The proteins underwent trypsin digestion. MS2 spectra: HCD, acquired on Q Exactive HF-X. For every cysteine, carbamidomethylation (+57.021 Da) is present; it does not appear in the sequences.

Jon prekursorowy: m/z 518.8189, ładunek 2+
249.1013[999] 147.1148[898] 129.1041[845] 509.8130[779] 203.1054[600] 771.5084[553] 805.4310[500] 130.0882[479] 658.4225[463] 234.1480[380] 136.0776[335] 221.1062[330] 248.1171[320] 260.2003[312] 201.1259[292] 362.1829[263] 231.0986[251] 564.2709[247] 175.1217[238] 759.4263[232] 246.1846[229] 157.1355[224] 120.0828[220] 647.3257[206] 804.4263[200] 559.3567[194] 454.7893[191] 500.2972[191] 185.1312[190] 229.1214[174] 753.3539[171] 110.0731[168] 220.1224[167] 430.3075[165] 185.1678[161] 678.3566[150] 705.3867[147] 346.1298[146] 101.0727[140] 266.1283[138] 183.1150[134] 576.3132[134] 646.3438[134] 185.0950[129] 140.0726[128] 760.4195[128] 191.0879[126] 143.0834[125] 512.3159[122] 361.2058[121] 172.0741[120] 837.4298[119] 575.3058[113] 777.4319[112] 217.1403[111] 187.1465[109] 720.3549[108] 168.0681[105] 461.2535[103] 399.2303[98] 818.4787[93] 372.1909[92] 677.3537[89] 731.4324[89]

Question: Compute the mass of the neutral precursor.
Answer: Take the m/z, subtract 1.00728, multiply what remains by 2, and you get 1035.623 Da.

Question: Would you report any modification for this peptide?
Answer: No, nothing to report.

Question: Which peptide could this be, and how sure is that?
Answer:
1. QHIVEGLIK (prob. 0.99)

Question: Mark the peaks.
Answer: y1 147.1148, y2 260.2003, y4 430.3075, y5 559.3567, y6 658.4225, y7 771.5084, y8++ 454.7893, b2 266.1283, b7 777.4319, y1-H2O 129.1041, y1-NH3 130.0882, b2-H2O 248.1171, b2-NH3 249.1013, b3-H2O 361.2058, b3-NH3 362.1829, b4-NH3 461.2535, b6-H2O 646.3438, b6-NH3 647.3257, b7-H2O 759.4263, a1 101.0727, precursor-H2O++ 509.8130, int(VE-CO) 201.1259, int(VE) 229.1214, int(IVEG) 399.2303, immonium H 110.0731

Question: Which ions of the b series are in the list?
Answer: b2 and b7.

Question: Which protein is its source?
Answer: DNA topoisomerase 4 subunit A (parC, A0AAW8RC34, Carnobacterium divergens), residues 375 to 383; the same sequence is also encoded elsewhere (other genes: 1).